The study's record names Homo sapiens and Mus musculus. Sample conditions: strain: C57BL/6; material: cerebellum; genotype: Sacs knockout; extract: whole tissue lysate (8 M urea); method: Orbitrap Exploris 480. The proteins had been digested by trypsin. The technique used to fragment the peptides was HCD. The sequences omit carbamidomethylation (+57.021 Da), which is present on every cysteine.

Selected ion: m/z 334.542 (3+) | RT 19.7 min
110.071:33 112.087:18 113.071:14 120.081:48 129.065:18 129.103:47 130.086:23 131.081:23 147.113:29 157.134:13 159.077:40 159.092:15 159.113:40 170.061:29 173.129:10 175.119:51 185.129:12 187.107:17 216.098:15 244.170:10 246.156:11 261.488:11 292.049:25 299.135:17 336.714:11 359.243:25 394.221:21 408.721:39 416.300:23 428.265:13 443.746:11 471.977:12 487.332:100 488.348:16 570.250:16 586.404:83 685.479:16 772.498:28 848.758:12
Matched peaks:
* 487.332 = y4
* 586.404 = y5
* 129.103 = y1-H2O
* 159.077 = b2
* 147.113 = y1
* 772.498 = y7
* 416.300 = y3
* 130.086 = y1-NH3
* 131.081 = a2
* 112.087 = immonium R-NH3
* 299.135 = b4-H2O
* 685.479 = y6
* 216.098 = GAS internal
* 244.170 = y4++
Top candidate: TGASVVAIRK, confident
Modifications: none
Monoisotopic mass: 1000.6029 Da
Intensity explained: 47%
Bond coverage: 7 of 9
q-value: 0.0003
Species: Mus musculus